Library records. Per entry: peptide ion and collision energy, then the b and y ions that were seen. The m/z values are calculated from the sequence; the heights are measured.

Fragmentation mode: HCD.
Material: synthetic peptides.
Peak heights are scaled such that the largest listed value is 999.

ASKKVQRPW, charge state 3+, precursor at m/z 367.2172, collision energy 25
159.076,53 "b2"
257.671,11 "b5²⁺"
302.150,60 "y2"
343.193,23 "y5²⁺"
399.751,28 "b7²⁺"
407.240,199 "y6²⁺"
448.277,16 "b8²⁺"
458.251,57 "y3"
471.288,387 "y7²⁺"
514.804,999 "y8²⁺"
586.310,143 "y4"
685.378,194 "y5"
813.473,170 "y6"

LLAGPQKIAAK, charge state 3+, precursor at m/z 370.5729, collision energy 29
147.113,175 "y1"
218.150,84 "y2"
227.175,134 "b2"
289.187,94 "y3"
378.242,585 "y7²⁺"
402.271,79 "y4"
406.753,611 "y8²⁺"
442.272,999 "y9²⁺"
498.814,383 "y10²⁺"
530.366,90 "y5"
658.425,58 "y6"
708.440,15 "b7"
755.477,77 "y7"
812.499,86 "y8"
883.536,27 "y9"

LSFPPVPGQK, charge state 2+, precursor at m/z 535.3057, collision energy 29
147.113,27 "y1"
201.123,102 "b2"
275.171,4 "y2"
313.187,46 "y6²⁺"
332.193,10 "y3"
348.192,12 "b3"
361.713,981 "y7²⁺"
429.246,404 "y4"
435.248,98 "y8²⁺"
445.245,5 "b4"
528.314,25 "y5"
625.367,424 "y6"
641.366,11 "b6"
722.420,999 "y7"
869.488,90 "y8"
956.520,71 "y9"

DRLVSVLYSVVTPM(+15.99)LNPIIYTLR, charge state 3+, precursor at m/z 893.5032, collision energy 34
175.119,771 "y1"
288.203,159 "y2"
438.271,296 "y7²⁺"
473.771,152 "b8²⁺"
552.314,214 "y4"
665.398,355 "y5"
670.388,437 "b6"
673.879,175 "y11²⁺"
783.472,560 "b7"
875.535,999 "y7"
946.536,151 "b8"
989.578,454 "y8"
1033.568,426 "b9"
1102.662,303 "y9"
1132.636,661 "b10"
1231.704,328 "b11"
1332.752,305 "b12"
1346.750,446 "y11"

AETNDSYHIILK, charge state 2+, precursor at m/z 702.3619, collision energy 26
147.113,239 "y1"
201.087,364 "b2"
260.197,288 "y2"
302.135,94 "b3"
373.281,256 "y3"
416.178,40 "b4"
437.263,15 "y7²⁺"
486.365,127 "y4"
494.777,24 "y8²⁺"
516.225,15 "b9²⁺"
531.205,62 "b5"
551.798,132 "y9²⁺"
602.322,999 "y10²⁺"
618.237,18 "b6"
623.424,149 "y5"
629.309,16 "b11²⁺"
666.843,140 "y11²⁺"
781.300,17 "b7"
786.487,100 "y6"
873.519,248 "y7"
918.359,108 "b8"
988.546,213 "y8"
1031.443,154 "b9"
1102.589,216 "y9"
1144.527,187 "b10"
1203.637,289 "y10"
1257.611,137 "b11"

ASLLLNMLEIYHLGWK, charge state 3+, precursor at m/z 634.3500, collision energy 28
147.113,95 "y1"
159.076,170 "b2"
272.160,283 "b3"
385.245,124 "b4"
390.214,76 "y3"
503.298,85 "y4"
579.819,122 "y9²⁺"
640.357,92 "y5"
645.339,153 "y10²⁺"
702.361,642 "y11²⁺"
758.903,999 "y12²⁺"
803.420,166 "y6"
815.445,775 "y13²⁺"
871.987,334 "y14²⁺"
915.503,134 "y15²⁺"
916.504,268 "y7"
1045.547,276 "y8"
1158.631,171 "y9"
1289.671,66 "y10"

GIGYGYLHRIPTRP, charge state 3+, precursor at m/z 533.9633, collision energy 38
116.071,52 "y1"
171.113,100 "b2"
228.134,42 "b3"
235.640,3 "y4²⁺"
272.172,11 "y2"
370.232,14 "y6²⁺"
373.219,14 "y3"
391.198,3 "b4"
438.762,45 "y7²⁺"
470.272,92 "y4"
495.304,53 "y8²⁺"
576.835,38 "y9²⁺"
583.356,47 "y5"
605.346,352 "y10²⁺"
664.859,3 "b12²⁺"
686.878,124 "y11²⁺"
715.389,999 "y12²⁺"
771.931,3 "y13²⁺"
876.516,4 "y7"

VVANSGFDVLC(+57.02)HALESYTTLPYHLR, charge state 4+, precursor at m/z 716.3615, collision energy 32
175.119,86 "y1"
199.144,345 "b2"
270.181,70 "b3"
288.203,20 "y2"
343.193,184 "y5²⁺"
399.735,51 "y6²⁺"
425.262,58 "y3"
471.256,27 "b5"
500.782,38 "y8²⁺"
588.325,61 "y4"
625.830,18 "y10²⁺"
685.378,999 "y5"
690.351,19 "y11²⁺"
779.056,19 "y19³⁺"
798.462,111 "y6"
806.893,22 "b15²⁺"
850.941,26 "y14²⁺"
889.441,55 "b9"
899.510,191 "y7"
987.499,40 "y16²⁺"
1000.557,177 "y8"
1240.107,63 "y21²⁺"
1250.653,73 "y10"
1299.615,19 "b12"
1344.660,15 "b24²⁺"
1379.695,40 "y11"

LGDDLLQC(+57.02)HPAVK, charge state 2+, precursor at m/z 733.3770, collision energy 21
147.113,430 "y1"
246.181,129 "y2"
401.167,359 "b4"
414.271,999 "y4"
514.251,481 "b5"
533.297,92 "y9²⁺"
551.330,301 "y5"
590.811,367 "y10²⁺"
627.335,339 "b6"
648.324,382 "y11²⁺"
660.324,304 "b12²⁺"
711.361,772 "y6"
755.393,225 "b7"
839.419,843 "y7"
915.424,111 "b8"
952.503,698 "y8"
1052.483,732 "b9"
1220.573,112 "b11"
1319.641,361 "b12"

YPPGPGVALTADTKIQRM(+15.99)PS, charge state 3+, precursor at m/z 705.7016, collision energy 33
106.050,13 "y1"
203.103,199 "y2"
261.123,416 "b2"
350.138,33 "y3"
358.176,33 "b3"
374.195,15 "y6²⁺"
415.198,38 "b4"
438.242,53 "y7²⁺"
488.766,293 "y8²⁺"
506.239,101 "y4"
581.798,32 "y10²⁺"
632.322,40 "y11²⁺"
634.298,222 "y5"
668.340,36 "b7"
688.864,58 "y12²⁺"
724.382,147 "y13²⁺"
739.377,29 "b8"
747.382,253 "y6"
773.917,28 "y14²⁺"
802.427,73 "y15²⁺"
850.954,242 "y16²⁺"
852.461,31 "b9"
875.477,109 "y7"
879.464,360 "y17²⁺"
927.991,999 "y18²⁺"
976.517,313 "y19²⁺"
976.524,313 "y8"
1091.551,68 "y9"
1162.589,66 "y10"
1263.636,110 "y11"
1376.720,58 "y12"
1447.757,93 "y13"

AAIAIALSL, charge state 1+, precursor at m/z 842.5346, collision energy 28
219.134,41 "y2"
256.166,279 "b3"
327.203,802 "b4"
332.218,27 "y3"
403.255,11 "y4"
440.287,500 "b5"
511.324,999 "b6"
516.339,39 "y5"
587.376,11 "y6"
624.408,170 "b7"
711.440,65 "b8"